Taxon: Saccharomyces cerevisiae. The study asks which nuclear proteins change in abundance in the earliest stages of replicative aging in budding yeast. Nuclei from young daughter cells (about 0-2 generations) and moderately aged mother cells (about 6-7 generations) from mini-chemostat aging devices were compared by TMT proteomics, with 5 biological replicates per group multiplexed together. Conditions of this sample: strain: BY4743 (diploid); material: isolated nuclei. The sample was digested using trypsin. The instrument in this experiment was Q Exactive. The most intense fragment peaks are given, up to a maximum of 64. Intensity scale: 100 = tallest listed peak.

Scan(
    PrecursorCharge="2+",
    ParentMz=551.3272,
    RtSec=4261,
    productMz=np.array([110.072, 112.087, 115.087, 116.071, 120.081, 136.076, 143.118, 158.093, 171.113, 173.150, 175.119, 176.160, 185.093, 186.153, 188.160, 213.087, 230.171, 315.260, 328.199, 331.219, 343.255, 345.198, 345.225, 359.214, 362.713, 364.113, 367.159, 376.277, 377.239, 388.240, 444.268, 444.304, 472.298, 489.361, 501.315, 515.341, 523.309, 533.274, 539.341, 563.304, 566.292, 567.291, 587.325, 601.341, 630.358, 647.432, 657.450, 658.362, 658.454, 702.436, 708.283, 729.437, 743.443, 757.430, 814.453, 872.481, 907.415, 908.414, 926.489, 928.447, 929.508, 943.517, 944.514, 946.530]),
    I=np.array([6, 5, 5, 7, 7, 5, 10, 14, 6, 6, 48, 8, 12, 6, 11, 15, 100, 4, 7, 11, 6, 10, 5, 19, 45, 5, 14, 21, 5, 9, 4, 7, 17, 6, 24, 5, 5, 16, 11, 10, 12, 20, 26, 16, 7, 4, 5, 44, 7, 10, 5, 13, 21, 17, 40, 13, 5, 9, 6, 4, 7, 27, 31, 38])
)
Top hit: [+229.1629]-ELEGVGIR (confidence 99%)
PTMs: a TMT 6/10/11-plex tag on the N-terminus; Formula: C45[13C]4H85N12[15N]O15; Cleavages seen: 7 of 7; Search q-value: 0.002; Protein match: Ribosome-interacting GTPase 1 (RBG1, P39729); Position in protein: 165-172; Taxon: Saccharomyces cerevisiae
Identified fragments: 112.087: imm. R-NH3; 158.093: y(1)-NH3; 175.119: y(1); 230.171: cleaved tag; 328.199: y(3)-NH3; 331.219: a(1); 345.225: y(3); 359.214: b(1); 444.304: a(2); 472.298: b(2); 501.315: y(5); 601.341: b(3); 630.358: y(6); 658.362: b(4); 729.437: a(5); 743.443: y(7); 757.430: b(5); 814.453: b(6)